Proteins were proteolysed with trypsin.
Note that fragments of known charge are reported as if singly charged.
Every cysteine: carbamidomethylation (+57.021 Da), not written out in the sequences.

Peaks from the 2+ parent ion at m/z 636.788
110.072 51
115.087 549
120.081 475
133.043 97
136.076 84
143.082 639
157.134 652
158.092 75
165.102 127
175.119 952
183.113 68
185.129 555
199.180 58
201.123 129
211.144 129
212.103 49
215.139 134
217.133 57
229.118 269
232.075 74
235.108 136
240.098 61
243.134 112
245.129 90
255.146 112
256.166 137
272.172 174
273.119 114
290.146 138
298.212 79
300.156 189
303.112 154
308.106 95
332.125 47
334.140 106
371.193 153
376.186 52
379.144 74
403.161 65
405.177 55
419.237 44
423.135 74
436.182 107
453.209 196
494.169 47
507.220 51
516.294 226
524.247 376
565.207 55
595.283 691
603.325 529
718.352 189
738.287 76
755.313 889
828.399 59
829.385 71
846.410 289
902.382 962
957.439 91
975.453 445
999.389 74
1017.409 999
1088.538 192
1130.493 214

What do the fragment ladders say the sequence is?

Precursor neutral mass is 1271.561 Da (m/z 636.788, charge state 2+).

We read the y series from the C-terminus, starting from water plus a proton (19.018):
y1 175.119: +156.101 = R
y2 290.146: +115.027 = D
y3 453.209: +163.063 = Y
y4 524.247: +71.038 = A
y5 595.283: +71.036 = A
y6 755.313: +160.030 = C(+57.02)
y7 902.382: +147.069 = F
y8 1017.409: +115.027 = D
y9 1130.493: +113.084 = L/I
Beyond the last y ion, up to the whole peptide (MH+): 142.08 = maybe A + A

b ions: N-terminus first, starting mass one proton (1.007):
b2 143.082: +142.075 = maybe A + A
b3 256.166: +113.084 = L/I
b4 371.193: +115.027 = D

That gives <142.075>LDFCAAYDR; these steps do not settle the rest. Read L as L or I.

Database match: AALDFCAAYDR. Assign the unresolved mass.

142.075 = AA (calculated 142.074)
Calculated mass 1271.560 Da; observed 1271.561 Da.

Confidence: very strong
Identified fragments: 1017.409: y8, 902.382: y7, 175.119: y1, 755.313: y6, 595.283: y5, 157.134: AL-CO internal, 143.082: b2, 185.129: AL internal, 115.087: a2, 120.081: imm F, 524.247: y4, 229.118: LD internal, 1130.493: y9, 453.209: y3, 300.156: ALD internal, 303.112: CAA internal, 371.193: b4, 290.146: y2, 256.166: b3, 235.108: AY internal, 201.123: LD-CO internal, 273.119: y2-NH3, 436.182: y3-NH3, 133.043: imm C(cam), 308.106: FC internal, 136.076: imm Y, 738.287: y6-NH3, 158.092: y1-NH3, 423.135: DFC internal, 232.075: CA internal, 379.144: FCA internal, 376.186: LDF internal, 507.220: y4-NH3, 494.169: DFCA internal